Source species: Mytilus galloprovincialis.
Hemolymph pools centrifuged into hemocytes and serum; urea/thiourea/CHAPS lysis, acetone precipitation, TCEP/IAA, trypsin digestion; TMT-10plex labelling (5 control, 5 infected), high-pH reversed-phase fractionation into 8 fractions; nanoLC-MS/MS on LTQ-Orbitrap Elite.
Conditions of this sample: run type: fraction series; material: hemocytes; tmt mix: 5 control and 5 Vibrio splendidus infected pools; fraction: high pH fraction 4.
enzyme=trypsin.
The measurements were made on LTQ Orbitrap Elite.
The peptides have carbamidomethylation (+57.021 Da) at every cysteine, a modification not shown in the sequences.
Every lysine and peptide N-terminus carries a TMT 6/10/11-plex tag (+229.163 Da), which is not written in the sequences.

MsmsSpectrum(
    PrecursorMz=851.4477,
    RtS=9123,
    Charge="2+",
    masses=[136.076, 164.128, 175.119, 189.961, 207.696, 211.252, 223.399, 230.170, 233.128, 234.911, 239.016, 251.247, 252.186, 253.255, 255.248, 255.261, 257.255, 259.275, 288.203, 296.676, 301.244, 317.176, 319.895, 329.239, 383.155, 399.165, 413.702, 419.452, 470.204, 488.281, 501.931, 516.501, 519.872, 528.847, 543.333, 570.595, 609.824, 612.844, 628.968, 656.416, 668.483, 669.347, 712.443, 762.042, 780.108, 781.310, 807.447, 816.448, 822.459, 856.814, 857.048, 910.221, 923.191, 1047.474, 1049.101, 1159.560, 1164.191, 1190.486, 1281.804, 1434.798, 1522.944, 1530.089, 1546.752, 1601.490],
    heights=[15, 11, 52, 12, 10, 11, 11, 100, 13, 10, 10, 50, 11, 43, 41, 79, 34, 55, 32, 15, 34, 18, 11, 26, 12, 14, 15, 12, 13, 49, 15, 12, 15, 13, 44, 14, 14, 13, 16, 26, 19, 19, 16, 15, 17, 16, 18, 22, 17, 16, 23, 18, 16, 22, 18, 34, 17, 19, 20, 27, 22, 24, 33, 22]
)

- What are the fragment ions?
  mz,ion
175.119,y1
230.170,intact tag
288.203,y2
301.244,a1
329.239,b1
399.165,int. PWD
470.204,int. PWDA
488.281,y4
543.333,b3
656.416,b4
816.448,b5
1159.560,y9

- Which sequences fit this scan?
  VVDICPWDAELR (0.99)

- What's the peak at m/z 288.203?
  You are looking at y2 at m/z 288.203, which corresponds to the last 2 residues (LR), charge 1+.

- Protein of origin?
  DnaJ homolog subfamily C member 3 (MGAL_10B059876, A0A8B6BPW4), residues 178 to 189.